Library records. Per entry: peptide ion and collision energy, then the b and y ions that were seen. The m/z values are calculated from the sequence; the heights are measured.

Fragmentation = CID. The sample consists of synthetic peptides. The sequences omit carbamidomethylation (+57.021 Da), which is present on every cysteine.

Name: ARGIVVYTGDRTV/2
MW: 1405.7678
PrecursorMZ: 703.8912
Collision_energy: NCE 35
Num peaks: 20
228.146 5 b2
375.235 52 y3
398.251 2 b4
490.262 2 y4
497.319 12 b5
547.283 8 y5
594.828 80 b11(2+)
596.388 27 b6
645.352 20 b12(2+)
648.331 15 y6
668.373 8 y12(2+)
759.451 20 b7
811.394 35 y7
860.499 12 b8
910.463 32 y8
917.520 5 b9
1009.531 25 y9
1032.547 100 b10
1122.615 5 y10
1179.637 43 y11

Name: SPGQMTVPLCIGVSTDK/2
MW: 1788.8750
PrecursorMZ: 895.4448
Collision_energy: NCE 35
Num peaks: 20
370.172 2 b4
450.219 3 y4
501.213 3 b5
549.288 3 y5
602.260 2 b6
606.309 6 y6
645.342 3 y12(2+)
701.329 16 b7
710.862 1 y13(2+)
719.393 3 y7
851.929 3 y16(2+)
879.424 4 y8
1071.496 3 b10
1089.561 100 y10
1184.580 3 b11
1188.629 13 y11
1289.677 13 y12
1340.670 3 b13
1420.717 9 y13
1605.797 1 y15

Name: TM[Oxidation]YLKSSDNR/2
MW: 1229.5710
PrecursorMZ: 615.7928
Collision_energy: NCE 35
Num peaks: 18
175.119 3 y1
249.090 25 b2
289.162 100 y2
353.678 6 y6(2+)
404.189 12 y3
412.154 41 b3
491.221 47 y4
525.238 25 b4
565.269 9 y9(2+)
578.253 97 y5
653.333 3 b5
706.348 53 y6
740.365 9 b6
819.432 44 y7
827.397 3 b7
942.424 97 b8
982.495 56 y8
1056.467 3 b9

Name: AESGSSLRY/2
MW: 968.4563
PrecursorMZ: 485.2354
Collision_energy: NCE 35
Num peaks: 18
182.081 19 y1
201.087 39 b2
269.653 2 y4(2+)
288.119 9 b3
338.182 10 y2
345.140 6 b4
385.196 15 y7(2+)
394.698 33 b8(2+)
432.173 8 b5
449.717 6 y8(2+)
451.266 10 y3
519.205 2 b6
538.298 20 y4
625.330 17 y5
632.289 3 b7
682.352 23 y6
769.384 100 y7
788.390 20 b8

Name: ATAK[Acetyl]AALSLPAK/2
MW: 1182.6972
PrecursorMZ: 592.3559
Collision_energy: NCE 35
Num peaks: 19
218.150 3 y2
315.203 100 y3
414.235 21 b4
428.287 90 y4
470.795 9 y9(2+)
485.272 21 b5
506.314 54 y10(2+)
515.319 60 y5
556.309 21 b6
628.403 29 y6
669.393 36 b7
699.440 43 y7
756.425 58 b8
770.477 62 y8
869.509 40 b9
940.583 13 y9
966.562 2 b10
1011.620 9 y10
1037.599 7 b11

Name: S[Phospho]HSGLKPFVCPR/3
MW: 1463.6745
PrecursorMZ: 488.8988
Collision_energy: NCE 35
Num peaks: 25
175.119 2 y1
216.605 1 y3(2+)
225.063 2 b4(2+)
266.139 2 y4(2+)
272.172 3 y2
305.065 12 b2
345.652 8 b6(2+)
388.200 100 y6(2+)
392.097 3 b3
394.179 5 b7(2+)
432.202 14 y3
449.118 3 b4
452.247 15 y7(2+)
467.713 4 b8(2+)
508.789 1 y8(2+)
517.247 1 b9(2+)
531.271 16 y4
537.300 20 y9(2+)
562.202 12 b5
580.816 45 y10(2+)
645.789 1 b11(2+)
649.345 1 y11(2+)
678.339 29 y5
690.297 10 b6
775.392 19 y6